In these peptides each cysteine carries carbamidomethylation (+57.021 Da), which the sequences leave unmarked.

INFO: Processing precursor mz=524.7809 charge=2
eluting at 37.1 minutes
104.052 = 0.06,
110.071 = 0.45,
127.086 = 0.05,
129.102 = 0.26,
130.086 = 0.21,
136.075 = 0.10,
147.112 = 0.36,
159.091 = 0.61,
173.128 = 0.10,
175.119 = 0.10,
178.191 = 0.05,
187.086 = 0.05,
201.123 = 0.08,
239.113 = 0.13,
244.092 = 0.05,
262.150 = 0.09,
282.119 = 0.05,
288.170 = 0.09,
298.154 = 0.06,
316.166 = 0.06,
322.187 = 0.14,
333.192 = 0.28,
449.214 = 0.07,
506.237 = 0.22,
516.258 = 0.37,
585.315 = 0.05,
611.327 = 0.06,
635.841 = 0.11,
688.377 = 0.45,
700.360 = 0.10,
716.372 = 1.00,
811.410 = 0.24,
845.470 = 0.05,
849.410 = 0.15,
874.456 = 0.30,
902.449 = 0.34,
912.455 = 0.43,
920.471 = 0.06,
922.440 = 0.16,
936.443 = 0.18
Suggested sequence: RYEGPLWK - 98%
Modifications: none
Chemical formula: C50H73N13O12
Theoretical neutral mass: 1047.5502 Da
Backbone bonds with an ion: 4 of 7
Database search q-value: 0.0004
Organism: Homo sapiens
Matched peaks:
716.372: b6+
159.091: immonium W
688.377: a6+
147.112: y1+
902.449: b7+
874.456: a7+
333.192: y2+
129.102: y1-H2O+
506.237: b4+
130.086: y1-NH3+
136.075: immonium Y
449.214: b3+
316.166: y2-NH3+

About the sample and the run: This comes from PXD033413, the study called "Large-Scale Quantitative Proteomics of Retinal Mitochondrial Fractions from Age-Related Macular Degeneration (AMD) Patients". Sample organism: Homo sapiens. Conditions of this sample: material: retinal pigment epithelium, organelle-enriched fraction; clinical group: early AMD (Minnesota Grading System stage 2). The peptides come from proteins digested with trypsin. Analysis was carried out on Orbitrap Fusion Lumos.